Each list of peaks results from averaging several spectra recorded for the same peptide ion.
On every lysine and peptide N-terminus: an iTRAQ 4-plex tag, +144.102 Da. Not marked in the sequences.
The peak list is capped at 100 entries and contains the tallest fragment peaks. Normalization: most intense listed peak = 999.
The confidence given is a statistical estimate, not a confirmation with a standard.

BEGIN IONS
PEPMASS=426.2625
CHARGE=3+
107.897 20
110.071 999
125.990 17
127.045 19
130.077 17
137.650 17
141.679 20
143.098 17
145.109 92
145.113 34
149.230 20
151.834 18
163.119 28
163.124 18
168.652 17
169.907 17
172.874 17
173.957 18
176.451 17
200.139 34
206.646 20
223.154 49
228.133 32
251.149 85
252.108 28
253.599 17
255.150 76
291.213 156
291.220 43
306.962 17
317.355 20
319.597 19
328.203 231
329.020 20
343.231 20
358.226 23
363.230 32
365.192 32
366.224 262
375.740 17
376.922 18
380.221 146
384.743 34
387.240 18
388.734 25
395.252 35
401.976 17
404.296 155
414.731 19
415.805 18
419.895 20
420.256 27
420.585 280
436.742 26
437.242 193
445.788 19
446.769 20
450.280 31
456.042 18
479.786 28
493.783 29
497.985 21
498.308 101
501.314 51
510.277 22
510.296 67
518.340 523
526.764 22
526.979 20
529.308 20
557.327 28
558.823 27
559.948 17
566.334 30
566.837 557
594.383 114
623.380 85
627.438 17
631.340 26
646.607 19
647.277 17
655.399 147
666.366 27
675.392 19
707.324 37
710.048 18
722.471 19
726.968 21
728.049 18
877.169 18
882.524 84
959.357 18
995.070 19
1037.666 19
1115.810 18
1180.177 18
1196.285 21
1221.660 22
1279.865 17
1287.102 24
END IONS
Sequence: HLNIHNIK
Estimated probability: 99%
Lower-ranked matches: -
Modifications: only the fixed ones; Formula: C52[13C]6H97N17[15N]2O13
Peak annotations:
immonium H: 110.071
y3: 518.340
parent-NH3^3: 420.585
y4^2: 328.203
b6^2: 437.242
y1: 291.213
y2: 404.296
y4: 655.399
b5^2: 380.221
y7^2: 498.308
whole tag: 145.109
IH internal: 251.149
y6: 882.524
b3^2: 255.150
y3-NH3: 501.314
IH-CO internal: 223.154
b2: 395.252
LN-CO internal: 200.139
y5^2: 384.743
LN internal: 228.133
NIH internal: 365.192
b7^2: 493.783
HN internal: 252.108
parent-H2O^3: 420.256

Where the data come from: organism=Plasmodium falciparum. Fragment ions were generated by HCD.